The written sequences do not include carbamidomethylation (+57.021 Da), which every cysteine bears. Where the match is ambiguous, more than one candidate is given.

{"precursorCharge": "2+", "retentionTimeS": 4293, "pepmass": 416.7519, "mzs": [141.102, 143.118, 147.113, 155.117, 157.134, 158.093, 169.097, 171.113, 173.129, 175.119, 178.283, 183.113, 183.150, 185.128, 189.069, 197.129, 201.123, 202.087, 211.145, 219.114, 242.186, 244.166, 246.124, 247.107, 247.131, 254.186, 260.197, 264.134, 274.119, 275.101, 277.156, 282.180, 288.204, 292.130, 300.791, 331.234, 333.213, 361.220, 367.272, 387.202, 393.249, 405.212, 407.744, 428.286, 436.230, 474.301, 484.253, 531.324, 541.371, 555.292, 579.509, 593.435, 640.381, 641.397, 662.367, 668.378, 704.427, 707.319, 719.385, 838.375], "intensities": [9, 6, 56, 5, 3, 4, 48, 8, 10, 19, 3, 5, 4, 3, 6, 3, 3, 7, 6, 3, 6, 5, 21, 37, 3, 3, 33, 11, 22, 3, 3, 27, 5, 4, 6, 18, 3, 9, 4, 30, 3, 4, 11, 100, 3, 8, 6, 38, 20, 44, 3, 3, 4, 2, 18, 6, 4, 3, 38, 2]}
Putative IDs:
  QYLPAIK (prob. 99%)
Modifications: none
Formula: C40H65N9O10
Bonds covered: 6 of 6
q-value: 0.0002
Protein: Fibrinogen alpha chain (Fga, P06399)
Protein's organism: Rattus norvegicus
Measured neutral mass: 831.489 Da
Ions assigned: 141.102 = internal PA-CO, 147.113 = y1, 157.134 = internal AI-CO, 169.097 = internal PA, 183.150 = internal LP-CO, 185.128 = internal AI, 211.145 = internal LP, 242.186 = y2-H2O, 260.197 = y2, 264.134 = a2, 274.119 = b2-H2O, 275.101 = b2-NH3, 277.156 = internal YL, 282.180 = internal LPA, 292.130 = b2, 331.234 = y3, 387.202 = b3-H2O, 405.212 = b3, 407.744 = parent-H2O^2, 428.286 = y4, 484.253 = b4-H2O, 541.371 = y5, 555.292 = b5-H2O, 668.378 = b6-H2O, 704.427 = y6

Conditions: Source species: Rattus norvegicus. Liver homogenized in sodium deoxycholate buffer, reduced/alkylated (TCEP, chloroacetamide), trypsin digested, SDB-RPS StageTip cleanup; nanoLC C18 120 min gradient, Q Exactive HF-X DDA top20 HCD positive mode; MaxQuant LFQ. Digestion was done with trypsin. Fragmented by HCD.